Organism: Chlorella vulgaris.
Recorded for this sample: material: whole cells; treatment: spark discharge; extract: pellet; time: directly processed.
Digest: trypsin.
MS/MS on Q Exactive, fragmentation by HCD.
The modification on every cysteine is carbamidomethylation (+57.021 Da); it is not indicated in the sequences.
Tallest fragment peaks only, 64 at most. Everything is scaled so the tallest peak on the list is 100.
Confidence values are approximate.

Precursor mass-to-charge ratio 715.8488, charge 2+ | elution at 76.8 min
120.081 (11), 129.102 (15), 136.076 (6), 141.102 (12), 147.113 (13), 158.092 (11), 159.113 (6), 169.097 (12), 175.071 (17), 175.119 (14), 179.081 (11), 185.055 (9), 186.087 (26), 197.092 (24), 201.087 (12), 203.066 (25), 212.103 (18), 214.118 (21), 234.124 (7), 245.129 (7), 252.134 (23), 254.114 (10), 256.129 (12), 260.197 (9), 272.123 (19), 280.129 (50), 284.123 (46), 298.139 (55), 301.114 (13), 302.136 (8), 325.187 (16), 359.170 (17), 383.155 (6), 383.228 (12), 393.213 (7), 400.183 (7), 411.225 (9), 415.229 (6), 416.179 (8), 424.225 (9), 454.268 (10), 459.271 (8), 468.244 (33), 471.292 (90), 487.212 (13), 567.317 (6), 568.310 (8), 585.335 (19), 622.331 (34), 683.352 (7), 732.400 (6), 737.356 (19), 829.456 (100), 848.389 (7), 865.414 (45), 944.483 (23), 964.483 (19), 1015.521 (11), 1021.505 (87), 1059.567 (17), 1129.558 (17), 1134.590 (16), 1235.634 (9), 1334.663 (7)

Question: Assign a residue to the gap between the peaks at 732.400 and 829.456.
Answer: Observed 97.056, residue mass 97.053, matched to proline (P).

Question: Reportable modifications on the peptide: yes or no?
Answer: Modifications to report: none.

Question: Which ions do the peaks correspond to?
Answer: y1 +K 147.113, y2 +L 260.197, y4 +PN 471.292, y5 +N 585.335, y6 +F 732.400, y7 +P 829.456, y7 2+ 415.229, y8 +D 944.483, y9 +A 1015.521, y10 +N 1129.558, b2 +DS 203.066, b3 +V 302.136, b4 +N 416.179, b5 +A 487.212, y1-H2O 129.102, y4-NH3 454.268, y5-NH3 568.310, b2-H2O 185.055, b3-H2O 284.123, a2 175.071, internal NAD 301.114, internal PNL 325.187, internal PFN 359.170, internal VNAD 400.183, internal PFNPNL 683.352, immonium F 120.081

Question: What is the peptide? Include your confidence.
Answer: DSVNADPFNPNLK 99%

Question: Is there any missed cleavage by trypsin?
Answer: There are none.

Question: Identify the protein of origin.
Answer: Chlorophyll a-b binding protein, chloroplastic (D9Q98_003933, A0A9D4TRC3), residues 150 to 162.

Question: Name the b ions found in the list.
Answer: b2, b3, b4 and b5.